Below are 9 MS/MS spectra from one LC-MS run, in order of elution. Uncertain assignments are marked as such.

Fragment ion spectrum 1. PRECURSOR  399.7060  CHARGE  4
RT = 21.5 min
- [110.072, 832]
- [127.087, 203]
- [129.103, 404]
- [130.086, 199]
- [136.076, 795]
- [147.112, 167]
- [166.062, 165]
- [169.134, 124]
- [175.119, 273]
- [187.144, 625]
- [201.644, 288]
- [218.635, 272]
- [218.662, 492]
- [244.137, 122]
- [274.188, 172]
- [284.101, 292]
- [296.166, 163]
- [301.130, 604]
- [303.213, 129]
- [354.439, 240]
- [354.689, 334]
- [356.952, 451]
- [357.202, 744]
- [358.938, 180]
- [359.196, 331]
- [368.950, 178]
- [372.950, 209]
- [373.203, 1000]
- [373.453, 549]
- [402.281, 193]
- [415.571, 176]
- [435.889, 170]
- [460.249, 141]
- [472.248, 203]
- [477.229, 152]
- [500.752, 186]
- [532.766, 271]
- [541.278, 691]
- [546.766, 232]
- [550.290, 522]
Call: YHTINGH[Carbamidomethyl]NAEVRK 25%; else YHTINGHNAE[Carbamidomethyl]VRK 15%
Peak annotations for the leading candidate:
147.11  y1
303.21  y2
402.28  y3
201.64  y3++
541.28  y9++
358.94  y12++++
301.13  b2
129.10  y1-H2O
130.09  y1-NH3
532.77  y9-NH3++
110.07  imm H
136.08  imm Y

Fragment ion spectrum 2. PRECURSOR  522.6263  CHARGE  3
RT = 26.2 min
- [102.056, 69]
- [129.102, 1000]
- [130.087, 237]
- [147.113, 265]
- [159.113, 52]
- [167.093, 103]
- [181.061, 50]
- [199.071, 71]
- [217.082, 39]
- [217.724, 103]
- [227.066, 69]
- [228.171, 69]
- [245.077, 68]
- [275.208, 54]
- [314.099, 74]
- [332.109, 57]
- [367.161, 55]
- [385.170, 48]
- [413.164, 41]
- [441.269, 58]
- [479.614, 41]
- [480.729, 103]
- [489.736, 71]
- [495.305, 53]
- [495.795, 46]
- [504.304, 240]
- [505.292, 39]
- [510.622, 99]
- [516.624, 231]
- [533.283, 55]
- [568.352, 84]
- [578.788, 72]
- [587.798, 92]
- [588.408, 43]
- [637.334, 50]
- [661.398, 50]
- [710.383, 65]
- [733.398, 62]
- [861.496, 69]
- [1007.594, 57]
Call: EDSVKPGAH[Carbamidomethyl]LTVKK 70%
Peak annotations:
147.11  y1
275.21  y2
588.41  y5
1007.59  y9
504.30  y9++
568.35  y10++
661.40  y12++
441.27  y12+++
479.61  y13+++
245.08  b2
332.11  b3
489.74  b9++
710.38  b13++
129.10  y1-H2O
130.09  y1-NH3
495.80  y9-NH3++
227.07  b2-H2O
314.10  b3-H2O
413.16  b4-H2O
480.73  b9-H2O++
587.80  b11-H2O++
637.33  b12-H2O++
102.06  a1
217.08  a2
516.62  p-H2O+++
228.17  VK internal
533.28  PGAH[Carbamidomethyl]L internal

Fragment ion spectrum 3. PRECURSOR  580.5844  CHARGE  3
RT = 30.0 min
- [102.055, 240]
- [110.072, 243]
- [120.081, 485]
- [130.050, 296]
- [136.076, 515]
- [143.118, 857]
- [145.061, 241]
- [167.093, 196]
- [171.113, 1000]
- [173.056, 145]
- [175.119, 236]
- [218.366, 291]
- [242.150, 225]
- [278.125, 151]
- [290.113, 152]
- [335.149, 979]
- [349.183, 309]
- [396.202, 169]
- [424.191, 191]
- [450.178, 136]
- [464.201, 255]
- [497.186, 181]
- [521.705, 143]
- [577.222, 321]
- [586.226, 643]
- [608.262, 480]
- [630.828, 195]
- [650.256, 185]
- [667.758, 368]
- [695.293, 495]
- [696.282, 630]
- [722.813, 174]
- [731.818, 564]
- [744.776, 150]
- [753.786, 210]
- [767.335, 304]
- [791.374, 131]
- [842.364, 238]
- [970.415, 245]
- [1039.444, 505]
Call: VAAASGH[Oxidation]C[Carbamidomethyl]GAFSGSDSSR 35%
Peak annotations:
175.12  y1
349.18  y3
608.26  y6
695.29  y7
842.36  y8
970.42  y10
171.11  b2
242.15  b3
696.28  b15++
143.12  a2
145.06  SG internal
110.07  imm H
120.08  imm F

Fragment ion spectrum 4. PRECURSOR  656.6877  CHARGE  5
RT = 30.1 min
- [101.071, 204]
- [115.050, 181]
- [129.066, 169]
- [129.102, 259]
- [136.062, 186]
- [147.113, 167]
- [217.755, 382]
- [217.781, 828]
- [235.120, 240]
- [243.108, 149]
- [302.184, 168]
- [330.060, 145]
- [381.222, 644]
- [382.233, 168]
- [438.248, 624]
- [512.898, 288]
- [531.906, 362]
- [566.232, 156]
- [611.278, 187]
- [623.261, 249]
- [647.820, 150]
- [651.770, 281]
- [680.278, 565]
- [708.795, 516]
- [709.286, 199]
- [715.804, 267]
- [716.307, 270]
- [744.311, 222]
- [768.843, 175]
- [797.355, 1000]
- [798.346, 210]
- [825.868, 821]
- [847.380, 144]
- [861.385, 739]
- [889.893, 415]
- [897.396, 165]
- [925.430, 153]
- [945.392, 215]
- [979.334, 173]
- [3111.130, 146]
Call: LKTDNAGDQH[Carbamidomethyl]GGGGGGGGGAGAAGGGGGGENYDDPHK 20%; else [Carbamidomethyl]-LKTDNAGDQHGGGGGGGGGAGAAGGGGGGENYDDPHK 5%
Peak annotations for the leading candidate:
147.11  y1
381.22  y3
611.28  y5
566.23  y10++
623.26  y12++
651.77  y13++
680.28  y14++
715.80  y15++
768.84  b17++
512.90  b17+++
797.36  b18++
531.91  b18+++
825.87  b19++
861.39  b20++
889.89  b21++
129.10  y1-H2O
115.05  GG internal
129.07  AG internal
235.12  PH internal
243.11  NAG internal
101.07  imm Q
716.31  y15++ iso1

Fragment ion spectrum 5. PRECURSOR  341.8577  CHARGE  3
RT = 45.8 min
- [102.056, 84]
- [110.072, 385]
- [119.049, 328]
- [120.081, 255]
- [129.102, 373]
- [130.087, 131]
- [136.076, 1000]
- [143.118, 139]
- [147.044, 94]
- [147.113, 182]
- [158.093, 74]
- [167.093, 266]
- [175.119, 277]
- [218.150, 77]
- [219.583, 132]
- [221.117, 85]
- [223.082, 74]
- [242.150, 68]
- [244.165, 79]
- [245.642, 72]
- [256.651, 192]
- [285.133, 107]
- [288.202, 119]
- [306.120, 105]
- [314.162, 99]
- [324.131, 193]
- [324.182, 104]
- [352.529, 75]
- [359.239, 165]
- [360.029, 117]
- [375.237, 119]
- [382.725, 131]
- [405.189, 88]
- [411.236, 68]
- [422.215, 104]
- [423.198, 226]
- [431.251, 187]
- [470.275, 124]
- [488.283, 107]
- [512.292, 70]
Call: EH[Carbamidomethyl]VIEALR 50%; else E[Carbamidomethyl]HVIEALR 15%; else [Carbamidomethyl]-EHVIEALR 10%
Peak annotations for the leading candidate:
175.12  y1
288.20  y2
359.24  y3
488.28  y4
324.13  b2
423.20  b3
158.09  y1-NH3
470.28  y4-H2O
306.12  b2-H2O
405.19  b3-H2O
102.06  a1
110.07  imm H

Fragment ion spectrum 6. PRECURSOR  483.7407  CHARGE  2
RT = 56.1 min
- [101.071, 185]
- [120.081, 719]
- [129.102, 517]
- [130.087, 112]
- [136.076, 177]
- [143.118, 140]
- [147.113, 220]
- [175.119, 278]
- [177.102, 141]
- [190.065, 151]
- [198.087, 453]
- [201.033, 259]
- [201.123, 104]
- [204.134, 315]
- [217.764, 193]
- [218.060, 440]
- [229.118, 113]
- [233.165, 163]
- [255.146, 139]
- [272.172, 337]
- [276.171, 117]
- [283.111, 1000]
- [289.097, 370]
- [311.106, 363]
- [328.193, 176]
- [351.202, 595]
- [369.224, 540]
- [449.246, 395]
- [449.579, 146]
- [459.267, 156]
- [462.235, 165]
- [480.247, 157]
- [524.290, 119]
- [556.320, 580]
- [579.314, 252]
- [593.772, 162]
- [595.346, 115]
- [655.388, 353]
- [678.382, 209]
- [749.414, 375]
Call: GC[Carbamidomethyl]AVVE[Carbamidomethyl]FK 60%
Peak annotations:
147.11  y1
480.25  y3
579.31  y4
678.38  y5
749.41  y6
218.06  b2
289.10  b3
129.10  y1-H2O
130.09  y1-NH3
276.17  y2-H2O
462.24  y3-H2O
190.07  a2
120.08  imm F

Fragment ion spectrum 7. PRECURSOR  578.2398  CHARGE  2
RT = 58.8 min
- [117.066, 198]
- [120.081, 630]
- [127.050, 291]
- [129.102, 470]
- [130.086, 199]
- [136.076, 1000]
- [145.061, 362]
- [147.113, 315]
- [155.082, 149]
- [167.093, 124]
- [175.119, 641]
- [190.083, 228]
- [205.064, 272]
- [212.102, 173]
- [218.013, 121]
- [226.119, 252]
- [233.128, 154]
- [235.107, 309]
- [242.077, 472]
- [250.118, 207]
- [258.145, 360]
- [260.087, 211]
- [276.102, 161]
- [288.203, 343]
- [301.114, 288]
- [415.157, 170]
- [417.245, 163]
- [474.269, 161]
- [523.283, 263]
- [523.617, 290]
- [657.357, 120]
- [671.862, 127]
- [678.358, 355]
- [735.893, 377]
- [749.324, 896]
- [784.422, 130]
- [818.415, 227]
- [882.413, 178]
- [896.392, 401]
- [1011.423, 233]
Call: GSDFD[Carbamidomethyl]C[Carbamidomethyl]ELR 40%; else GSDFDC[Carbamidomethyl]E[Carbamidomethyl]LR 35%
Peak annotations for the leading candidate:
175.12  y1
288.20  y2
417.25  y3
749.32  y5
896.39  y6
1011.42  y7
145.06  b2
260.09  b3
127.05  b2-H2O
242.08  b3-H2O
117.07  a2
120.08  imm F

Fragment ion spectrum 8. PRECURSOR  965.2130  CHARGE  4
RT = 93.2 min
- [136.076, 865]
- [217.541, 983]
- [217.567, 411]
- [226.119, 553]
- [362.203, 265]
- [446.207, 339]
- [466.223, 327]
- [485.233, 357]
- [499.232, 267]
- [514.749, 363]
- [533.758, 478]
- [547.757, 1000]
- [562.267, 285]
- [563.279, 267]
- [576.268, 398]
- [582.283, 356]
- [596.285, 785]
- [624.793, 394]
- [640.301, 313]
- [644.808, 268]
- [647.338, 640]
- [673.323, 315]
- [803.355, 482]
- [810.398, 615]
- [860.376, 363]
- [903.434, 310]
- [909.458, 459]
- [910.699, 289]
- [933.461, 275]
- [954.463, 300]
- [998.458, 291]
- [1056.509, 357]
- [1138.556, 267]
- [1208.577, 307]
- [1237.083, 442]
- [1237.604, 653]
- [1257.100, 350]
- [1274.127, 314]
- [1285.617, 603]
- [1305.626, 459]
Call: unassigned

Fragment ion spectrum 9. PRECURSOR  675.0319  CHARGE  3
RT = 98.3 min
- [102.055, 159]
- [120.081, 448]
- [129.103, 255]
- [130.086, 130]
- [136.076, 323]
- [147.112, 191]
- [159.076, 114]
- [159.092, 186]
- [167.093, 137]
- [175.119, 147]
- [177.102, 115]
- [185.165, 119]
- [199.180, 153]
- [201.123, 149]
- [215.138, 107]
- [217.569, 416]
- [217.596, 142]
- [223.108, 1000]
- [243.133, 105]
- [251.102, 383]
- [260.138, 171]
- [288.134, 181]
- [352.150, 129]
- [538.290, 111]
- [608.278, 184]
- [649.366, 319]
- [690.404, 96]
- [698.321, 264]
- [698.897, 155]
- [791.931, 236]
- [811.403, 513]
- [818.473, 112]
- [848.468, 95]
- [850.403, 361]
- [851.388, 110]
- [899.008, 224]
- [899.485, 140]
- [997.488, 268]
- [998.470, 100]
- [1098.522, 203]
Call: H[Carbamidomethyl]GVQELEIELQSQLSKK 20%; else [Carbamidomethyl]-HGVQELEIELQSQLSKK 10%; else HGVQE[Carbamidomethyl]LEIELQSQLSKK 5%
Peak annotations for the leading candidate:
147.11  y1
818.47  y7
608.28  b5
850.40  b7
129.10  y1-H2O
130.09  y1-NH3
167.09  a1
102.06  imm E

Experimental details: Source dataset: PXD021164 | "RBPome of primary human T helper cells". Material from Homo sapiens was analysed. The study maps RNA-binding proteins (the RBPome) of primary T helper cells by UV crosslinking followed by oligo-dT RNA interactome capture and orthogonal organic phase separation. This human RNA interactome capture subset compares UV-crosslinked with non-crosslinked CD4+ T cell blasts cultured under TH0 conditions from separate donors, plus one induced regulatory T cell sample. UV crosslinking, oligo-dT capture, RNase A elution, acetone precipitation, urea denaturation, reduction/alkylation, Lys-C/trypsin digestion, C18 StageTip; EASY-nLC 1000, 50 cm C18 column, 100-min gradient, Q Exactive HF-X, DDA top 12 HCD, positive mode. Experimental condition: material: CD4+ T helper cells (TH0 culture); treatment: UV crosslinking; extract: oligo-dT RNA interactome capture eluate, RNase treated. The sample was digested using trypsin. Peptide fragmentation: HCD.